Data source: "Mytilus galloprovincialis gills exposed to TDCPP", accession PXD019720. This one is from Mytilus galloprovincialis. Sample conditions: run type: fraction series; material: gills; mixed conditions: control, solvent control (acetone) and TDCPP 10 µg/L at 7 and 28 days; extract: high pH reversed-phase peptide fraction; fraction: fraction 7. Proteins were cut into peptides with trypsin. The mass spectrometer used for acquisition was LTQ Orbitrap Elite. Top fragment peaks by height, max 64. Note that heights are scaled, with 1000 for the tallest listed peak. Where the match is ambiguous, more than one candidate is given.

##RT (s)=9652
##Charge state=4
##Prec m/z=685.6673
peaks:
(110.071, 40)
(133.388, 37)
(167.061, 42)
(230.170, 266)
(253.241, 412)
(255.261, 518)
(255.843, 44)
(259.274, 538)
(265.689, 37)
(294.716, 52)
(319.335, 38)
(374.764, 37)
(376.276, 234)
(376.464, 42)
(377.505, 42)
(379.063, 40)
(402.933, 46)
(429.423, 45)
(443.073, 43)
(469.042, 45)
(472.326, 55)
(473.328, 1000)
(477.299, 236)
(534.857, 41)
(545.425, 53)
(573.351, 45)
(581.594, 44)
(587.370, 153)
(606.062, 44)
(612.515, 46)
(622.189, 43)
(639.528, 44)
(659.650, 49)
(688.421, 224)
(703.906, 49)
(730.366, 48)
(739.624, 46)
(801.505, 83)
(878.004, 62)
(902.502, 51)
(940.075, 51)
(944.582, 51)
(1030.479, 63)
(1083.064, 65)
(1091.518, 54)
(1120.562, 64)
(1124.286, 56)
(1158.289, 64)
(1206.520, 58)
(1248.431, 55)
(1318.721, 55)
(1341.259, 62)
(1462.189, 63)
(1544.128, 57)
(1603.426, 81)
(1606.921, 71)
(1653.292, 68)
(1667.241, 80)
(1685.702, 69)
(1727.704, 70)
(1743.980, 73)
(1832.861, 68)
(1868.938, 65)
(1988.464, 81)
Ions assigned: 230.17 is tag ion | 376.28 is y1 | 473.33 is y2 | 587.37 is y3 | 688.42 is y4 | 801.51 is y5 | 944.58 is b4
Sequence: (+229.16)-ELK(+229.16)DK(+229.16)EFLTFLTNPK(+229.16)
Conf.: strong
PTMs: a TMT 6/10/11-plex tag on the N-terminus, a TMT 6/10/11-plex tag on K3, a TMT 6/10/11-plex tag on K5 and a TMT 6/10/11-plex tag on K15
Elemental formula: C117[13C]16H215N23[15N]4O33
Precursor mass error: +0.3 ppm
Intensity explained: 31%
Cleavages seen: 6 of 14
Source protein: Uncharacterized protein (MGAL_10B026612, A0A8B6GEI5)
Protein positions: 266-280
Protein's organism: Mytilus galloprovincialis
Precursor neutral mass: 2738.640 Da
Stretches of unproven order: E1-D4, K5-F10